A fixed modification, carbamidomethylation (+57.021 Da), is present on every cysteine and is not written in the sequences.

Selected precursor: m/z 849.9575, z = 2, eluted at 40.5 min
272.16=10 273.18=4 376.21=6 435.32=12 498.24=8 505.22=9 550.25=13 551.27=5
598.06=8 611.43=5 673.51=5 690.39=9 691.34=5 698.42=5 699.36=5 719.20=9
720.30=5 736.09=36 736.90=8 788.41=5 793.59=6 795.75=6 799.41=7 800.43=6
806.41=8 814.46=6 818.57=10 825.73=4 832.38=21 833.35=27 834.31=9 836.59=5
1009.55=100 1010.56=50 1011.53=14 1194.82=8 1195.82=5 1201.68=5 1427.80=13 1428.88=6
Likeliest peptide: LDFEGKPLTSLPEPR
Match confidence: very high, 99%
PTMs: none | Elemental formula: C77H123N19O24 | Mass error: +0.9 ppm | Share of listed intensity explained: 62% | Bond coverage: 10 of 14 | Protein match: Uncharacterized protein (Tb11.01.2340, Q383M2) | Species: Trypanosoma brucei | Observed mass: 1697.900 Da | Stretches of unproven order: G5-K6, P7-L8, P12-E13, P14-R15
Ion assignments: 272.16 -> y2 | 376.21 -> b3 | 498.24 -> y4 | 505.22 -> b4 | 598.06 -> y11 2+ | 611.43 -> y5 | 673.51 -> b6-NH3 | 690.39 -> b6 | 691.34 -> b6 isotope | 698.42 -> y6 | 736.09 -> y13 2+ | 793.59 -> y14 2+ | 799.41 -> y7 | 1009.55 -> y9 | 1010.56 -> y9 isotope | 1194.82 -> y11 | 1195.82 -> y11 isotope | 1201.68 -> b11 | 1427.80 -> b13 | 1428.88 -> b13 isotope

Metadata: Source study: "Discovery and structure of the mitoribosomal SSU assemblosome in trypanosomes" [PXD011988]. The sample under study is from Trypanosoma brucei brucei TREU927. Reduction (TCEP), alkylation (iodoacetamide), Lys-C and trypsin digestion, Sep-Pak tC18 cleanup; LC-MS/MS on LTQ Orbitrap Elite, 120,000 resolution MS1, ion trap fragmentation. Sample conditions: strain: TREU927; material: affinity-purified mitoribosomal small subunit assembly intermediate. Protease: trypsin. Which instrument? LTQ Orbitrap Elite. Fragment tolerance: 0.5 m/z.